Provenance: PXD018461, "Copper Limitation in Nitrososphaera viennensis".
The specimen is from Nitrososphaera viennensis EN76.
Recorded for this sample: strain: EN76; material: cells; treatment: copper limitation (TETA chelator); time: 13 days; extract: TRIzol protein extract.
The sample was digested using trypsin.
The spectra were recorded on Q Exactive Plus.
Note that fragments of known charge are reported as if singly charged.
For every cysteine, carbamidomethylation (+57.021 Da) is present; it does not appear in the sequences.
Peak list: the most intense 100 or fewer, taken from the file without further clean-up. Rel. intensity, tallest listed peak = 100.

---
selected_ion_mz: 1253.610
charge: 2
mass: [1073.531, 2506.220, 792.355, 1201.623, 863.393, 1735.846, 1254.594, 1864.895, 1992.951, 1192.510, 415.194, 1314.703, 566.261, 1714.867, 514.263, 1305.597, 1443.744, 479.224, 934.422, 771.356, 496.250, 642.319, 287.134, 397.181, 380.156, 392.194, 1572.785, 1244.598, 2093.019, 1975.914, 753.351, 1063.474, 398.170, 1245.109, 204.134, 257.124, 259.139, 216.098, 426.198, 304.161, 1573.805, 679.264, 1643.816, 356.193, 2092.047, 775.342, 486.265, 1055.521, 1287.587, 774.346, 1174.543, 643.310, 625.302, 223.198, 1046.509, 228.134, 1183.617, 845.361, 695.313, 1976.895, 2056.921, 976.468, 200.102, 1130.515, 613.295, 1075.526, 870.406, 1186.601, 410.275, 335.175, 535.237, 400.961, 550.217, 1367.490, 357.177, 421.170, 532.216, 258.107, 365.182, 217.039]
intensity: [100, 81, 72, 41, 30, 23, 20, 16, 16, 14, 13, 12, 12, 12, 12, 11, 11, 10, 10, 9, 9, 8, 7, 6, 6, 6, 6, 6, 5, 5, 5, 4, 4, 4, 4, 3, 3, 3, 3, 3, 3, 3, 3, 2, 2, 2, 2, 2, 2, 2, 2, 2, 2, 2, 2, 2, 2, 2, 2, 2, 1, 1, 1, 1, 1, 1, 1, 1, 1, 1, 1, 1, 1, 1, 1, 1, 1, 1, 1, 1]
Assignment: SAGAQVQEYEEIKPIAPESSGMGK
How sure: 0.99
Runners-up: none
PTMs: none | Formula: C107H172N28O39S | Calculated monoisotopic mass: 2505.2057 Da | Intensity explained: 91% | Cleavages seen: 20 of 23 | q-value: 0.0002 | Protein match: Uncharacterized protein (NVIE_005330, A0A060HDC1) | Residues whose order the peaks leave open: S1-G3, G23-K24
Fragment assignments: 200.102: internal AQ, 204.134: y2, 216.098: b3, 228.134: internal QV, 257.124: internal GAQ, 258.107: internal QE, 259.139: a4, 287.134: b4, 335.175: y3, 356.193: internal QVQ, 357.177: internal VQE, 392.194: y4, 397.181: b5-H2O, 398.170: b5-NH3, 410.275: internal KPIA, 415.194: b5, 421.170: internal QEY, 479.224: y5, 486.265: a6, 496.250: b6-H2O, 514.263: b6, 535.237: internal YEEI, 550.217: internal QEYE, 566.261: y6, 625.302: b7-NH3, 642.319: b7, 695.313: y7, 753.351: b8-H2O, 771.356: b8, 774.346: y8-H2O, 775.342: y8-NH3, 792.355: y8, 863.393: y9, 934.422: b9, 976.468: y10, 1046.509: y19^2, 1055.521: y11-H2O, 1063.474: b10, 1073.531: y11, 1183.617: y12-H2O, 1192.510: b11, 1201.623: y12, 1244.598: p-H2O^2, 1245.109: p-H2O^2 M+1, 1287.587: b12-H2O, 1305.597: b12, 1314.703: y13, 1443.744: y14, 1572.785: y15, 1643.816: b15, 1714.867: b16, 1735.846: y16, 1864.895: y17, 1975.914: y18-NH3, 1992.951: y18, 2092.047: y19, 2506.220: p